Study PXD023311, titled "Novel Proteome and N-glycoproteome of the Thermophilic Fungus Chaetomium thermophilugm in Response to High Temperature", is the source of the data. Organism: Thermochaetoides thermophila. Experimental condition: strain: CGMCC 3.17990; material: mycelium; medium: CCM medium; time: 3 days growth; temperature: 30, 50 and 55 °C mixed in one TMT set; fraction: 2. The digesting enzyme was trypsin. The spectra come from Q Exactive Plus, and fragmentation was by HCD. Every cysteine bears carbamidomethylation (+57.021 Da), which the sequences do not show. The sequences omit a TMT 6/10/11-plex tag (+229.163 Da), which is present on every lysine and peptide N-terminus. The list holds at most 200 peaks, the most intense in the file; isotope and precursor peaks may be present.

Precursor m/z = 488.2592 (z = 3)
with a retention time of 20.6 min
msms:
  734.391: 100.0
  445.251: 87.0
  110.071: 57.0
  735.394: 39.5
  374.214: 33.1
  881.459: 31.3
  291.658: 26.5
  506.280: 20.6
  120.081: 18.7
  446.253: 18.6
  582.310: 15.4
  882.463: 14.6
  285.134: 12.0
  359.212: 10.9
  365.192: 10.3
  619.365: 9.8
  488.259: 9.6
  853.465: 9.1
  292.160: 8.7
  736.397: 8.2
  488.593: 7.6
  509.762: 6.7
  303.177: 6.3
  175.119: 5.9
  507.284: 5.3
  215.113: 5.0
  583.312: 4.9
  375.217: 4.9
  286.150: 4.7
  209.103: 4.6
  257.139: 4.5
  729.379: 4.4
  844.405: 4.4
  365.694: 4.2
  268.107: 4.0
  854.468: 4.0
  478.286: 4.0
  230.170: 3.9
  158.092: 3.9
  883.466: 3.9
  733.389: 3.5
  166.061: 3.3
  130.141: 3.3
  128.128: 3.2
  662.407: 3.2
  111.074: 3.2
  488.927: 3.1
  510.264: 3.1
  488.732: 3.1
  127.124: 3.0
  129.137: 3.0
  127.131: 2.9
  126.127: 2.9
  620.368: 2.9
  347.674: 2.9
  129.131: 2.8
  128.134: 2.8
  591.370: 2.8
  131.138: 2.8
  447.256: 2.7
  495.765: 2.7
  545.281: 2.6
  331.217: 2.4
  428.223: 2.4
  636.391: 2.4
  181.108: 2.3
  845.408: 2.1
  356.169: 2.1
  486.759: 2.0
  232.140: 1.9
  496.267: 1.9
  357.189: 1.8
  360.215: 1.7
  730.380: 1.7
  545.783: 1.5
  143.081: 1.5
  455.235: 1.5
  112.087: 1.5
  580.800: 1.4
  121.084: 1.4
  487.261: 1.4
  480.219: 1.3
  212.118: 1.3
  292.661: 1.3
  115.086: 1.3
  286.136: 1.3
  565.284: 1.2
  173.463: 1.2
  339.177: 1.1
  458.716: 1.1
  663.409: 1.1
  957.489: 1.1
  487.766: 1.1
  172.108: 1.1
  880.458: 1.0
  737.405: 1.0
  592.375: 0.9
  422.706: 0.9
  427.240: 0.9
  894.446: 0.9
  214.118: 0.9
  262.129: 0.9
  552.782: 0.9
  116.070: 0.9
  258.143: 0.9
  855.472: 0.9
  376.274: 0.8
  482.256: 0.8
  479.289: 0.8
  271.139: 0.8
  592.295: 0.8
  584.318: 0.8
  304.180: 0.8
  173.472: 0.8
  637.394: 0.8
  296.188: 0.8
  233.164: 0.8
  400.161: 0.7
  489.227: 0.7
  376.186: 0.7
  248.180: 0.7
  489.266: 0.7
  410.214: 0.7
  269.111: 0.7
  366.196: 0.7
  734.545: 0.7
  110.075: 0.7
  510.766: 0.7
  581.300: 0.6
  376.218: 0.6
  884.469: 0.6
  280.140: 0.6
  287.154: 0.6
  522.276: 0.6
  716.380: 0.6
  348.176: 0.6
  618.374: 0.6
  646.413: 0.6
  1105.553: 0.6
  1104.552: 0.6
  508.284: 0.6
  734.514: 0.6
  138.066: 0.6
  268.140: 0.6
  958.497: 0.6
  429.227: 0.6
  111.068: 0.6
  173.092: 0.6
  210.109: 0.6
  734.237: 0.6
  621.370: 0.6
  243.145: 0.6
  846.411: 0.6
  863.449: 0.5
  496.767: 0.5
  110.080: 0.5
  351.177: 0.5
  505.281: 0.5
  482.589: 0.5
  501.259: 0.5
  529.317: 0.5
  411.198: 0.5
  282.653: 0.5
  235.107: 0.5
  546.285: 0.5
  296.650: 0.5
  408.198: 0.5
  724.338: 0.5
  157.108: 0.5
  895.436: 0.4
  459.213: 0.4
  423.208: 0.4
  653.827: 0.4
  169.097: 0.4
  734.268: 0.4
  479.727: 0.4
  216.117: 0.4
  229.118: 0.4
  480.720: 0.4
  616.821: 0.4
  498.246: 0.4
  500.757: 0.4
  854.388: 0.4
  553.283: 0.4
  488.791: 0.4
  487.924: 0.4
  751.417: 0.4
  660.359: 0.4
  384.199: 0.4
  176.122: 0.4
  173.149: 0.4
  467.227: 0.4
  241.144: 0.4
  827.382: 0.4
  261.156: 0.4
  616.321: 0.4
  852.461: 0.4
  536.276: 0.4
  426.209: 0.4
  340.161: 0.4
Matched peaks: y_1 at 175.119; y_2 at 232.140; y_3 at 303.177; y_4 at 374.214; y_5 at 445.251; y_6 at 582.310; y_6²⁺ at 291.658; y_7 at 729.379; y_7²⁺ at 365.192; y_8 at 844.405; y_8²⁺ at 422.706; y_9 at 957.489; y_10 at 1104.552; y_10²⁺ at 552.782; b_1 at 359.212; b_2 at 506.280; b_3 at 619.365; b_4 at 734.391; b_5 at 881.459; b_6²⁺ at 509.762; b_7²⁺ at 545.281; b_8²⁺ at 580.800; b_9²⁺ at 616.321; y_1-H2O at 157.108; y_1-NH3 at 158.092; y_2-NH3 at 215.113; y_3-NH3 at 286.150; y_4-NH3 at 357.189; y_5-NH3 at 428.223; y_6-NH3 at 565.284; y_8-NH3 at 827.382; b_4-H2O at 716.380; b_5-H2O at 863.449; b_6-H2O²⁺ at 500.757; b_7-H2O²⁺ at 536.276; a_1 at 331.217; a_2 at 478.286; a_3 at 591.370; a_5 at 853.465; prec-H2O³⁺ at 482.256; prec³⁺ at 488.259; AA-CO internal at 115.086; AA internal at 143.081; HA-CO internal at 181.108; HA internal at 209.103; AAA internal at 214.118; ID internal at 229.118; FH-CO internal at 257.139; AAAG internal at 271.139; HAA internal at 280.140; FH internal at 285.134; HAAA internal at 351.177; FHA internal at 356.169; FID internal at 376.186; DFH internal at 400.161; Imm-H at 110.071; Imm-R-NH3 at 112.087; Imm-F at 120.081; whole tag at 230.170; tag reporter at 126.127; tag reporter at 127.124; tag reporter at 127.131; tag reporter at 128.128; tag reporter at 128.134; tag reporter at 129.131; tag reporter at 129.137; tag reporter at 130.141; tag reporter at 131.138; Imm-F+i at 121.084; y_1+i at 176.122; HA internal+i at 210.109; y_2-NH3+i at 216.117; FH-CO internal+i at 258.143; FH internal+i at 286.136; y_3-NH3+i at 287.154; y_6²⁺+i at 292.160; y_6²⁺+2i at 292.661; y_3+i at 304.180; b_1+i at 360.215; y_7²⁺+i at 365.694; y_7²⁺+2i at 366.196; y_4+i at 375.217; y_4+2i at 376.218; y_8²⁺+i at 423.208; y_5-NH3+i at 429.227; y_5+i at 446.253; y_5+2i at 447.256; a_2+i at 479.289; prec-H2O³⁺+i at 482.589; prec³⁺+i at 488.593; prec³⁺+2i at 488.927; prec³⁺+3i at 489.266; b_6-H2O²⁺+i at 501.259; b_2+i at 507.284; b_2+2i at 508.284; b_6²⁺+i at 510.264; b_6²⁺+2i at 510.766; b_7²⁺+i at 545.783; b_7²⁺+2i at 546.285; y_10²⁺+i at 553.283; b_8²⁺+i at 581.300; y_6+i at 583.312; y_6+2i at 584.318; a_3+i at 592.375; b_9²⁺+i at 616.821; b_3+i at 620.368; b_3+2i at 621.370; y_7+i at 730.380; b_4+i at 735.394; b_4+2i at 736.397; b_4+3i at 737.405; y_8+i at 845.408; y_8+2i at 846.411; a_5+i at 854.468; a_5+2i at 855.472; b_5+i at 882.463; b_5+2i at 883.466; b_5+3i at 884.469; y_9+i at 958.497; y_10+i at 1105.553
Plausible peptides:
1. EFIDFHAAAGR (firm, 99%)
PTMs: only the fixed ones
Precursor mass error: -0.7 ppm
Cleavages seen: 10 of 10
From protein: Phosphopantothenate-cysteine ligase-like protein (CTHT_0012610, G0S176)
Position in protein: 41-51
Taxon: Chaetomium thermophilum
Stretches of unproven order: none